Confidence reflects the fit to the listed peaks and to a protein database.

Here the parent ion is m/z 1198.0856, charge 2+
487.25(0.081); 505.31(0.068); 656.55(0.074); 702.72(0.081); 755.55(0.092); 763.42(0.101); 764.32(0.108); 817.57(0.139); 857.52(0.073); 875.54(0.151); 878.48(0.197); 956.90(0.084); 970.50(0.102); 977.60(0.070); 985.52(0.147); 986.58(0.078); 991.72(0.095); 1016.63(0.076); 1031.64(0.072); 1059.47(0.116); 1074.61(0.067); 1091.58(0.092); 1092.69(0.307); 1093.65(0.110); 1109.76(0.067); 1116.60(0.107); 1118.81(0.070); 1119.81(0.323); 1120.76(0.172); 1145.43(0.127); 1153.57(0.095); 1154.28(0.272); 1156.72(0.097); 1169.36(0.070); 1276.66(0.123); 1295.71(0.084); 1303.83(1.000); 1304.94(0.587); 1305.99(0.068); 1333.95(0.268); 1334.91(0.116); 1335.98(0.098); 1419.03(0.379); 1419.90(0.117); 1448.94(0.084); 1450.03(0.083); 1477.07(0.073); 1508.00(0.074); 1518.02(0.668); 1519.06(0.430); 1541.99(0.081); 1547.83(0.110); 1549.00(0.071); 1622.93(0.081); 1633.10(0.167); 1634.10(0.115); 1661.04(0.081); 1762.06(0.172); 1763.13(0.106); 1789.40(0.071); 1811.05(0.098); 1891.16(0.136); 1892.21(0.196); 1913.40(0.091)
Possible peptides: {"DLVVTQVVHGAALDVDEEGTEGAA": "99%"}
Mods: none; Theoretical neutral mass: 2394.1551 Da; Error: +0.7 ppm; Measured neutral mass: 2394.157 Da; Specificity: one end was not made by the enzyme
Explained peaks:
505.31	y6
763.42	y8
878.48	y9
977.60	y10
1092.69	y11
1276.66	y13
1541.99	y16
656.55	b6
755.55	b7
991.72	b9
1119.81	b11
1303.83	b13
1419.03	b14
1518.02	b15
1633.10	b16
1762.06	b17
1891.16	b18
1074.61	y11-18
1622.93	y17-18
1031.64	b10-17
1093.65	y11 iso1
1120.76	b11 iso1
1304.94	b13 iso1
1419.90	b14 iso1
1519.06	b15 iso1
1634.10	b16 iso1
1763.13	b17 iso1
1892.21	b18 iso1

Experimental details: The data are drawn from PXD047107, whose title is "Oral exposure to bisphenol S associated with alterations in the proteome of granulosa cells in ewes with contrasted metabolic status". Species of origin: Ovis aries. Sample details: strain: Ile-de-France; material: granulosa cells from preovulatory follicles; fraction: gel band 3. Proteolysis: trypsin. Instrument: LTQ Orbitrap Velos. MS2 resolution: low (0.5 m/z tolerance).